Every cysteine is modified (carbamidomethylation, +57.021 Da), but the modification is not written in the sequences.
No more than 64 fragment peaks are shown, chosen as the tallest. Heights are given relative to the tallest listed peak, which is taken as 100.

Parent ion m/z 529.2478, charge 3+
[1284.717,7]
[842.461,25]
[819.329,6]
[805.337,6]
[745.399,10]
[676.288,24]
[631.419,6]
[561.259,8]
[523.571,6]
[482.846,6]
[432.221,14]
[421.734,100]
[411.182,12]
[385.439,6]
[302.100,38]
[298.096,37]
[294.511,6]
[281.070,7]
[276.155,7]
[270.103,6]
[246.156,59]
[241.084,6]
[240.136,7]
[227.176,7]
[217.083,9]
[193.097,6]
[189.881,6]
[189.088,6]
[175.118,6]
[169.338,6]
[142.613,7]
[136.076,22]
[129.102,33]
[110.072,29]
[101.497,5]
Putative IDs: {"CHLLEKEDEADAR": 0.99}
Chemical formula: C64H104N20O25S; Cleavages seen: 8 of 12; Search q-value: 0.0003; Source protein: Structural maintenance of chromosomes protein 5 (SMC5, Q9LFS8); Position in protein: 310-322; Species: Arabidopsis thaliana; Precursor neutral mass: 1584.722 Da; Residues the ladder does not order: C1-H2, L4-K6, A10-D11
Peak annotations: 110.072: H immonium; 175.118: y1+; 246.156: y2+; 270.103: a2+; 298.096: b2+; 411.182: b3+; 432.221: y4+; 523.571: precursor-NH3+++; 561.259: y5+; 676.288: y6+; 805.337: y7+

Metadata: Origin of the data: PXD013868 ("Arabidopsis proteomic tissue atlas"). This sample is of Arabidopsis thaliana origin. Sample details: strain: Columbia-0; genotype: wild type. Enzymatic digestion was performed using trypsin. How were the spectra acquired? On Q Exactive HF, using HCD.